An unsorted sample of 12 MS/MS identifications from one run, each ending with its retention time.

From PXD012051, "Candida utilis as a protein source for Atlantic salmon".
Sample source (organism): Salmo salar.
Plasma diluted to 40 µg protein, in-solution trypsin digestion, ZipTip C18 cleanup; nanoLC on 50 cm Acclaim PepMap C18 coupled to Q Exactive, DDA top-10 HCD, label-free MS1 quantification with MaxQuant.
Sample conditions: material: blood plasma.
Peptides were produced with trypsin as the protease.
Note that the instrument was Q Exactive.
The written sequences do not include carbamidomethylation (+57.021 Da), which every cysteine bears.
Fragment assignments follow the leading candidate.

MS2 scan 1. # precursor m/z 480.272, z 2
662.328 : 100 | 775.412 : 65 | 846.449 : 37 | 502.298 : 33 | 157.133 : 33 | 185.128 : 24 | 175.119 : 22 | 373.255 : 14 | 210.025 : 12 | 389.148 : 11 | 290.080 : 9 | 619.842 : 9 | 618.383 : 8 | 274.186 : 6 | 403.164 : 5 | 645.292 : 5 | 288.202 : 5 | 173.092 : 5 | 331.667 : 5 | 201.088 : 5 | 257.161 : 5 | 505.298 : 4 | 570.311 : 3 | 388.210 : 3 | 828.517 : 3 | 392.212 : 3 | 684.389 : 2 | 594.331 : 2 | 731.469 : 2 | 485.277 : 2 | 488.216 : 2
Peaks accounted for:
- y1, 175.119
- y2, 274.186
- y3, 373.255
- y4, 502.298
- y5, 662.328
- y5(2+), 331.667
- y6, 775.412
- y6(2+), 388.210
- y7, 846.449
- b2, 185.128
- y2-NH3, 257.161
- a2, 157.133
- internal-CE, 290.080
- internal-CEV, 389.148
- internal-ICE, 403.164
- internal-CEVV, 488.216
Peptide matches:
#1 LAICEVVR, 99%
Likely co-fragmented peptide: MPIILTSGK, 2+, precursor 480.28. Ions: y4 392.212, y5 505.298, y6 618.383, y7 731.469, y8 828.517
Eluted at 60.9 min

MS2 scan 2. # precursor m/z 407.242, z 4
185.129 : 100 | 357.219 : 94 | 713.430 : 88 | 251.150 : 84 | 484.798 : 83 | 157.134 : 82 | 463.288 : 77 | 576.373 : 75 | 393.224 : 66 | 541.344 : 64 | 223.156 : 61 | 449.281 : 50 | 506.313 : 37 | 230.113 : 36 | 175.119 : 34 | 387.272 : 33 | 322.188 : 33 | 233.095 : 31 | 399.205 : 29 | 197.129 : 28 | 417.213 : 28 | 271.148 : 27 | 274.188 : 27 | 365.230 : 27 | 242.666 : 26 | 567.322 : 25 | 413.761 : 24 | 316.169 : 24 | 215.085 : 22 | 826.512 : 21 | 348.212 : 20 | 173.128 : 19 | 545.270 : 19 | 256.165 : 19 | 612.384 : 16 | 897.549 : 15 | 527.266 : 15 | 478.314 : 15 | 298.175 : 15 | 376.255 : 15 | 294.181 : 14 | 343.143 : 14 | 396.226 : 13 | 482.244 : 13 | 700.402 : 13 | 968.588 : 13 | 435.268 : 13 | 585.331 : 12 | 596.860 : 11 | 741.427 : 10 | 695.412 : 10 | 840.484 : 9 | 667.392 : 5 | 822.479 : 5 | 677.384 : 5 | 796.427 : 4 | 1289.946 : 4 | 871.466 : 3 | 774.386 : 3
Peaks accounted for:
- y3, 376.255
- y4, 463.288
- y5, 576.373
- y6, 713.430
- y6(2+), 357.219
- y7, 826.512
- y7(2+), 413.761
- y8, 897.549
- y8(2+), 449.281
- y9, 968.588
- y9(2+), 484.798
- y10(2+), 541.344
- b2, 185.129
- b3, 316.169
- b4, 417.213
- b5, 545.270
- y6-H2O(2+), 348.212
- y11-NH3(2+), 596.860
- b4-H2O, 399.205
- b5-H2O, 527.266
- a2, 157.134
- internal-MT-H2O, 215.085
- internal-IH-CO, 223.156
- internal-TQ, 230.113
- internal-MT, 233.095
- internal-IH, 251.150
- internal-IAA, 256.165
- internal-AIH, 322.188
- internal-AAIH, 393.224
Peptide matches:
#1 LAMTQIAAIHISTKK, 99%
Eluted at 59.4 min

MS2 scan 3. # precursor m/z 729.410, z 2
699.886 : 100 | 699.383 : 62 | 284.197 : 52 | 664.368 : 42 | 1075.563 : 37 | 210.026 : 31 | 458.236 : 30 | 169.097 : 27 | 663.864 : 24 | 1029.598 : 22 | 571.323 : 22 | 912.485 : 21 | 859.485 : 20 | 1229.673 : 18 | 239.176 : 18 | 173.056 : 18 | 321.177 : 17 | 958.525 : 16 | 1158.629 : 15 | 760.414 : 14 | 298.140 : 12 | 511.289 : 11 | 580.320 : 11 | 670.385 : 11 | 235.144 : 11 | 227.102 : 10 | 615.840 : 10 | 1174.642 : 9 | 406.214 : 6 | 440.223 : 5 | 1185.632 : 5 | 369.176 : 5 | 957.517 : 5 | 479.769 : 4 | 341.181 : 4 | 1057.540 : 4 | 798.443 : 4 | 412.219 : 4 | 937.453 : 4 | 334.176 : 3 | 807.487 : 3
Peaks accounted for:
- y3, 321.177
- y4, 458.236
- y5, 571.323
- y6, 670.385
- y7, 798.443
- y8, 912.485
- y9, 1075.563
- y10, 1174.642
- b3, 284.197
- y4-H2O, 440.223
- y9-H2O, 1057.540
Peptide matches:
#1 GLLVYNQVLHSSK, 99%
Eluted at 62.6 min

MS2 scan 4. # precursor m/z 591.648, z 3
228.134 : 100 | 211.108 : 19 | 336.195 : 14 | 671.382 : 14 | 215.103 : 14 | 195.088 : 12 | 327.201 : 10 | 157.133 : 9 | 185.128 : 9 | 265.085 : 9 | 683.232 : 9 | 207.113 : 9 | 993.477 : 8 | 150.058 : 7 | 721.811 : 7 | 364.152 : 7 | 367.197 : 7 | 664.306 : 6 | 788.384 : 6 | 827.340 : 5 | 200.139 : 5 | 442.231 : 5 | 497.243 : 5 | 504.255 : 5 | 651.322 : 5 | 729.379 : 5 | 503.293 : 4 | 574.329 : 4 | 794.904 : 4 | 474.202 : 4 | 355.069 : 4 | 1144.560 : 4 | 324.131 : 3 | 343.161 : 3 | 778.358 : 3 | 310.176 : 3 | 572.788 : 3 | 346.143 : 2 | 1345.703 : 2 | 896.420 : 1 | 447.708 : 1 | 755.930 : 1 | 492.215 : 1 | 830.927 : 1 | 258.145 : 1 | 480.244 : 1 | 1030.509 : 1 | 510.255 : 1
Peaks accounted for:
- y2, 310.176
- y3, 367.197
- y4, 504.255
- y5, 651.322
- y6, 788.384
- y8, 1030.509
- y9, 1144.560
- y9(2+), 572.788
- y12(2+), 729.379
- y13(2+), 794.904
- b2, 185.128
- a2, 157.133
Peptide matches:
#1 LAMLSINNKHFHGYK, 99%
Eluted at 46.1 min

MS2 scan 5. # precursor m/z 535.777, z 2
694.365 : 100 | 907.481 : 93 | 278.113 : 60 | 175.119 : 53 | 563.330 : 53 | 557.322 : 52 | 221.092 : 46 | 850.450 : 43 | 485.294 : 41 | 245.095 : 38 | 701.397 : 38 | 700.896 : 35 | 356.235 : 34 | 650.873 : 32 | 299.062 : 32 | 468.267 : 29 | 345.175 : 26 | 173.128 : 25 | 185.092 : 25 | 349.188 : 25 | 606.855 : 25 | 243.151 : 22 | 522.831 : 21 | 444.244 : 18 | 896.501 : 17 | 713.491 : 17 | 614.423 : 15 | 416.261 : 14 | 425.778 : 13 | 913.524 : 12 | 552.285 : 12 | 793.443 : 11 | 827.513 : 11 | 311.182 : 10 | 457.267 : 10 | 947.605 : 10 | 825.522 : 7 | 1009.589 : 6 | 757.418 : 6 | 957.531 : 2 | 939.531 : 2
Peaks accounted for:
- y1, 175.119
- y3, 416.261
- y4, 563.330
- y5, 694.365
- y6, 793.443
- y8, 907.481
- b2, 221.092
- b3, 278.113
Peptide matches:
#1 YGGVMFQLR, 99%
Eluted at 78.2 min

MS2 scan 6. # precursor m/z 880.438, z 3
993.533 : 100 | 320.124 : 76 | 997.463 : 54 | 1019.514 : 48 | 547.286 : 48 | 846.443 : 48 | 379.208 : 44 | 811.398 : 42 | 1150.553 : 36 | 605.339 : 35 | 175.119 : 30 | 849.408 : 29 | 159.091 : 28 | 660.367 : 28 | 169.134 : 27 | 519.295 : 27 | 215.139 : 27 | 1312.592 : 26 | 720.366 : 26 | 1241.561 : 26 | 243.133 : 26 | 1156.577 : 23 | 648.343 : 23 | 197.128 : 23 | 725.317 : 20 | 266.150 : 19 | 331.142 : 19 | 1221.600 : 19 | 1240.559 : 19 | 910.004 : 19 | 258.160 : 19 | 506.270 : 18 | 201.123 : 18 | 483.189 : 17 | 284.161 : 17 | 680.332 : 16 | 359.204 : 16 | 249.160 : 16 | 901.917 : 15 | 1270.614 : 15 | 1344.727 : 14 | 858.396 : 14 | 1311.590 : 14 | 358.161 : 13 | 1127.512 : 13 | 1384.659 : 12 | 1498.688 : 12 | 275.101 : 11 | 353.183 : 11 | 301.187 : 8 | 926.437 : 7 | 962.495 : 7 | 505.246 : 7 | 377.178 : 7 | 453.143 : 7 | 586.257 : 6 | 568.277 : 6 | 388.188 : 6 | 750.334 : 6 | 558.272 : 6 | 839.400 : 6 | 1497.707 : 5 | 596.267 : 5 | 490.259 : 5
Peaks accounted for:
- y1, 175.119
- y3, 359.204
- y4, 506.270
- y5, 605.339
- y6, 720.366
- y7, 849.408
- y8, 962.495
- y9, 1019.514
- y10, 1150.553
- y11, 1221.600
- b2, 243.133
- b3, 358.161
- a2, 215.139
- internal-QAM, 331.142
Peptide matches:
#1 IEDSFSLKEQLQAMGLEDVFSPR, 99%
Eluted at 126.4 min

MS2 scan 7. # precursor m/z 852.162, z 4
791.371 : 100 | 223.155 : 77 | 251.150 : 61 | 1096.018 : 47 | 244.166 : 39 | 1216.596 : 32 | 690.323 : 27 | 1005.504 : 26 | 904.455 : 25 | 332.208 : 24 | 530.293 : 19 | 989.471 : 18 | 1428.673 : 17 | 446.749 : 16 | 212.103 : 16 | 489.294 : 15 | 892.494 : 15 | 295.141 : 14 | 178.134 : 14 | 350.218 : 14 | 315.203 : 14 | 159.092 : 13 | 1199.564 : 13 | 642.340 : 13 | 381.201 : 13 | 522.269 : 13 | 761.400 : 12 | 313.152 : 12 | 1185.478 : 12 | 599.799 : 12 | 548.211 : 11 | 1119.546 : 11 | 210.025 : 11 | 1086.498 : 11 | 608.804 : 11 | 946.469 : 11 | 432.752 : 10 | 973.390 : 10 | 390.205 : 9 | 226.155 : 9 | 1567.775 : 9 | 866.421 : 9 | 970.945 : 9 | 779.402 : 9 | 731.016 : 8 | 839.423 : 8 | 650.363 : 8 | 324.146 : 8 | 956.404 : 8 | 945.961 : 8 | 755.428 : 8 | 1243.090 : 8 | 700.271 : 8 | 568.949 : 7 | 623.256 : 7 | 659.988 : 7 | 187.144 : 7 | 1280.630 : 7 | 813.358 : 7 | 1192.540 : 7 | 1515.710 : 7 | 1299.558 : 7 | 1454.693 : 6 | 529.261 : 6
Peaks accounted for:
- y2, 244.166
- y3, 315.203
- y5, 530.293
- y6, 690.323
- y7, 791.371
- y8, 904.455
- y9, 1005.504
- y10, 1119.546
- y11, 1216.596
- y11(2+), 608.804
- y13, 1428.673
- y14, 1515.710
- b2, 251.150
- b3, 350.218
- b5, 522.269
- b6, 650.363
- b7, 779.402
- b7(2+), 390.205
- b8, 892.494
- b8(2+), 446.749
- b11, 1280.630
- b13, 1454.693
- b14, 1567.775
- b15(3+), 568.949
- b16(2+), 945.961
- b17(2+), 989.471
- b17(3+), 659.988
- y2-H2O, 226.155
- y11-NH3, 1199.564
- y11-H2O(2+), 599.799
- b3-H2O, 332.208
- b7-H2O, 761.400
- b7-H2O(2+), 381.201
- a2, 223.155
- internal-PN, 212.103
- internal-PNT-H2O, 295.141
- internal-PNT, 313.152
- internal-HW, 324.146
- imm. W, 159.092
- b16(2+) isotope, 946.469
Peptide matches:
#1 HIVGDKEIICDSSLHWSPDPNTITCSQAPK, 99%
Eluted at 76.2 min

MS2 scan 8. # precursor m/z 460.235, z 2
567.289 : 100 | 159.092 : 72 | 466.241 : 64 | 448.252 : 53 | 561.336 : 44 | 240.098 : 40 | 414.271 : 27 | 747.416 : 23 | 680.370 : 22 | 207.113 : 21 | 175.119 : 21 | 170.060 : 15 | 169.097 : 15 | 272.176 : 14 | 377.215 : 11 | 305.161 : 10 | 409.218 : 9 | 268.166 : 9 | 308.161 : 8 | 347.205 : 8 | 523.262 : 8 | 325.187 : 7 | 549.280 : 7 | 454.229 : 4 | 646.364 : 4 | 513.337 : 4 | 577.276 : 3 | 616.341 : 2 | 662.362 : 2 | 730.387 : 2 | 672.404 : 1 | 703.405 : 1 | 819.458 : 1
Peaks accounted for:
- y1, 175.119
- y3, 409.218
- y4, 466.241
- y5, 567.289
- y6, 680.370
- b2, 240.098
- b4, 454.229
- y2-NH3, 305.161
- y5-H2O, 549.280
- y6-H2O, 662.362
- a3, 325.187
Peptide matches:
#1 (pyro)-QQITGSFR, 99%
Eluted at 62.8 min

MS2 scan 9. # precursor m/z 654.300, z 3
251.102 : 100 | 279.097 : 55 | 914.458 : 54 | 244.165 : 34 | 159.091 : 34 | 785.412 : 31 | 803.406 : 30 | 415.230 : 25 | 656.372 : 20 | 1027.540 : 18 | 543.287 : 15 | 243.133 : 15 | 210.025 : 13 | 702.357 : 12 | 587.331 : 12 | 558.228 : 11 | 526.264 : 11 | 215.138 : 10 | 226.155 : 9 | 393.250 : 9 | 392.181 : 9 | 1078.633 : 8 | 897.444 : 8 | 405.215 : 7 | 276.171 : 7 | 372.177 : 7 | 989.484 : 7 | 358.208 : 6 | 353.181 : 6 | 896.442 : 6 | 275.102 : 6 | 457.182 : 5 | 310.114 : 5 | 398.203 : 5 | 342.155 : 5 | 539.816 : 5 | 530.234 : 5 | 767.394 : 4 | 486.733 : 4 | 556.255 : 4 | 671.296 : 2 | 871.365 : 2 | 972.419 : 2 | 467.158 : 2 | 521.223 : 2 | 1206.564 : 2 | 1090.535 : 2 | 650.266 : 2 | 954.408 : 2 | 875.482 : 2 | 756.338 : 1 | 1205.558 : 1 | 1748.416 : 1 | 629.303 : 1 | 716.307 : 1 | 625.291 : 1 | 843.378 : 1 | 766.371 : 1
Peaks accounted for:
- y3, 393.250
- y5, 587.331
- y6, 702.357
- y7, 803.406
- y8, 989.484
- y9, 1090.535
- y10, 1205.558
- y14(2+), 843.378
- b2, 276.171
- b3, 405.215
- b5, 625.291
- b6, 756.338
- b7, 871.365
- b8, 972.419
- b12(2+), 716.307
- y8-NH3(2+), 486.733
- b8-H2O, 954.408
- internal-DGH, 310.114
- internal-GHF, 342.155
- internal-DGHF, 457.182
- internal-YGMD, 467.158
- imm. W, 159.091
- y10 isotope, 1206.564
Peptide matches:
#1 FKEYGMDTWTDGHFVK, 99%
Likely co-fragmented peptide: DYIEELQGNPK, 2+, precursor 653.32. Ions: y2 244.165, b2 279.097, y3 358.208, b3 392.181, y4 415.230, b4 521.223, y5 543.287, b5 650.266, y6 656.372, y7 785.412, y8 914.458, y9 1027.540
Eluted at 70.8 min

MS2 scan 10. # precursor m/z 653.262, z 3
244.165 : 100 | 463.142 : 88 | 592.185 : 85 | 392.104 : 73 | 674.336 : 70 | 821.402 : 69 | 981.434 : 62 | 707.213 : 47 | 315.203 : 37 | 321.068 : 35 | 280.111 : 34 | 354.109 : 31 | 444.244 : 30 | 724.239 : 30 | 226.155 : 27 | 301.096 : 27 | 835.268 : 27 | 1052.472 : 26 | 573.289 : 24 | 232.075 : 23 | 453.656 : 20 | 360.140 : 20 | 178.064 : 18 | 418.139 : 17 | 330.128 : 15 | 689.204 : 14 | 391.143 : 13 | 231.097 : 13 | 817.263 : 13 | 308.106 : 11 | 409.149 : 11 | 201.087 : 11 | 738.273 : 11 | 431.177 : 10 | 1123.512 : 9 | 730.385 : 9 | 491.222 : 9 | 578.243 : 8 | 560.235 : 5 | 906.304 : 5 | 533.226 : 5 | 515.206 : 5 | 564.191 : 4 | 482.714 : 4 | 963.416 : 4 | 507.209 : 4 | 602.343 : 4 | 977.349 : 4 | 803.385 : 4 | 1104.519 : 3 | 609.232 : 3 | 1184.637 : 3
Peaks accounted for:
- y2, 244.165
- y3, 315.203
- y4, 444.244
- y5, 573.289
- y6, 674.336
- y7, 821.402
- y8, 981.434
- y8(2+), 491.222
- y9, 1052.472
- y10, 1123.512
- b2, 321.068
- b3, 392.104
- b4, 463.142
- b5, 592.185
- b6, 707.213
- b7, 835.268
- b8, 906.304
- b9, 977.349
- y2-H2O, 226.155
- y7-H2O, 803.385
- y8-H2O, 963.416
- y8-NH3(2+), 482.714
- b6-H2O, 689.204
- b7-H2O, 817.263
- a5, 564.191
- internal-AE, 201.087
- internal-TE, 231.097
- internal-CA, 232.075
- internal-CF-CO, 280.111
- internal-CF, 308.106
- internal-EEA, 330.128
- internal-TEE, 360.140
- internal-TEEA, 431.177
- internal-FTEE, 507.209
Peptide matches:
#1 CCAAEDQAACFTEEAPK, 99%
Eluted at 60.9 min

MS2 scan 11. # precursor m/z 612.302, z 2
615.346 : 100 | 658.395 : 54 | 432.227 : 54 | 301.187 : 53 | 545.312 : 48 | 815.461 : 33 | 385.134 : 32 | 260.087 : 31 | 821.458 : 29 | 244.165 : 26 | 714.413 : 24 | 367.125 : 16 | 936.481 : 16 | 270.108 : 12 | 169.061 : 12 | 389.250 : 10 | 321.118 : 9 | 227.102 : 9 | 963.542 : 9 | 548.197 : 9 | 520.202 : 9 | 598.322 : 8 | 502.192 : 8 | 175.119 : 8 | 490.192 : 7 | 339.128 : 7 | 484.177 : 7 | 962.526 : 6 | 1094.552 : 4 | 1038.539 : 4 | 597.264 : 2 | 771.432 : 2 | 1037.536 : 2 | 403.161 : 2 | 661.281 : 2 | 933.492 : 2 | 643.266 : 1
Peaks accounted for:
- y2, 244.165
- y3, 301.187
- y4, 432.227
- y5, 545.312
- y6, 658.395
- y7, 821.458
- y8, 936.481
- y9, 1037.536
- y10, 1094.552
- b2-H2O, 169.061
- b3-H2O, 270.108
- b4-H2O, 385.134
- b5-H2O, 548.197
- b6-H2O, 661.281
Peptide matches:
#1 EGTDYLIMGPK, 99%
Eluted at 72.3 min

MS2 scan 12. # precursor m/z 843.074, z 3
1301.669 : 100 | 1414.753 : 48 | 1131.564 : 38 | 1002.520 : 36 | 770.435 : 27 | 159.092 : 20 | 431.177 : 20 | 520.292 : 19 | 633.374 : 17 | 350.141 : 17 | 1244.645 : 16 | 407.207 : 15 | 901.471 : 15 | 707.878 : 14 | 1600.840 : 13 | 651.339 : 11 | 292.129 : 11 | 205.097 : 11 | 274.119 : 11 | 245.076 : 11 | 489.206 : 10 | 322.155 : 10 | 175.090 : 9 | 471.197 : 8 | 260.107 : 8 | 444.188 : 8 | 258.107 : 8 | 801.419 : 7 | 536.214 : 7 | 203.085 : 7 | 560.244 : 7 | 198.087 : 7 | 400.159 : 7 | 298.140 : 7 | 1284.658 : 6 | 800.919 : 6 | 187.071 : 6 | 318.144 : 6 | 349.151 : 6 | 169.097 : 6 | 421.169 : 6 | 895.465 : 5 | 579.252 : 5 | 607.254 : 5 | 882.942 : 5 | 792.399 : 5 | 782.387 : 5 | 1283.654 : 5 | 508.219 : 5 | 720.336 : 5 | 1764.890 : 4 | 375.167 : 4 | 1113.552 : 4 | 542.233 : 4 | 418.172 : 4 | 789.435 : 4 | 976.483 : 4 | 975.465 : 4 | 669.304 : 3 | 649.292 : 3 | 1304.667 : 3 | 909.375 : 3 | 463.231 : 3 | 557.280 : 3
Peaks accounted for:
- y3, 407.207
- y4, 520.292
- y5, 633.374
- y6, 770.435
- y7, 901.471
- y8, 1002.520
- y9, 1131.564
- y10, 1244.645
- y11, 1301.669
- y11(2+), 651.339
- y12, 1414.753
- y12(2+), 707.878
- y13, 1600.840
- y13(2+), 800.919
- b3, 292.129
- b4, 349.151
- y9-H2O, 1113.552
- y9-H2O(2+), 557.280
- y11-H2O, 1283.654
- b3-H2O, 274.119
- b5-H2O, 418.172
- b6-H2O, 489.206
- b7-H2O, 560.244
- b10-H2O, 909.375
- internal-GE, 187.071
- internal-GF, 205.097
- internal-AGE, 258.107
- internal-AGEY, 421.169
- internal-YWL, 463.231
- internal-GEYW, 536.214
- imm. W, 159.092
- y13(2+) isotope, 801.419
- y11-H2O isotope, 1284.658
Peptide matches:
#1 SGFGSAAGEYWLGLETMHLLTMR, 99%
Eluted at 137.0 min